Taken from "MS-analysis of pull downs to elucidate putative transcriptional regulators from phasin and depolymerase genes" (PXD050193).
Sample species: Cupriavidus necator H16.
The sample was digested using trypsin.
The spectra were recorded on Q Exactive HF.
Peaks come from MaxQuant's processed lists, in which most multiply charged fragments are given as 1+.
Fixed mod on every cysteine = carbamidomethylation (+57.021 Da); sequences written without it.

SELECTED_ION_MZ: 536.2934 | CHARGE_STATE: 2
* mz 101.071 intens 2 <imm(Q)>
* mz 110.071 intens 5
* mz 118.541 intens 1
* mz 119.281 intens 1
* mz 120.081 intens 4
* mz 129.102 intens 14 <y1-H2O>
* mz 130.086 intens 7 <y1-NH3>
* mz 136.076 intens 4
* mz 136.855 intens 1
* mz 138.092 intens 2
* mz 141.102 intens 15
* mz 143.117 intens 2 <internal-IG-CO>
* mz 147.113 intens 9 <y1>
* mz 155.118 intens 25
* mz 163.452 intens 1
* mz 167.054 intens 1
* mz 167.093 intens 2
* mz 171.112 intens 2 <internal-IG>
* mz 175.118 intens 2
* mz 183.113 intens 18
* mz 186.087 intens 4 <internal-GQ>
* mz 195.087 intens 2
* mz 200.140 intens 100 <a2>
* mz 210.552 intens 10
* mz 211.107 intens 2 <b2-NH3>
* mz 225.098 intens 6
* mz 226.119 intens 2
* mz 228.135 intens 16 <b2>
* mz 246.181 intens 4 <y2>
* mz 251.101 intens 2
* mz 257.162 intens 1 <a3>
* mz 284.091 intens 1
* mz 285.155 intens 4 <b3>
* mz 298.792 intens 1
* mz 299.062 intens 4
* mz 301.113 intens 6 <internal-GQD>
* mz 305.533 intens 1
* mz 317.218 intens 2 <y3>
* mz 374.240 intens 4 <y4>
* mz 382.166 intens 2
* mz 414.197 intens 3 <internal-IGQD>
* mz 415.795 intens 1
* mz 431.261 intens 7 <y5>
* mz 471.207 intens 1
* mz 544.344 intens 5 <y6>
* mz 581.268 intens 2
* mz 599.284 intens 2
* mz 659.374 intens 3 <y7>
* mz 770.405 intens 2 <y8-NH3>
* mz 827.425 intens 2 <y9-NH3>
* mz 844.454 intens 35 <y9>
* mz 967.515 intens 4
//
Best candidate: NIGQDLGGAVK - 0.99
Modified residues: none
Formula: C45H78N14O16
Theoretical neutral mass: 1070.5720 Da
Precursor mass error: +0.2 ppm
Share of listed intensity explained: 65%
Backbone bonds with an ion: 9 of 10
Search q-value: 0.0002
Order taken from the database: N1-I2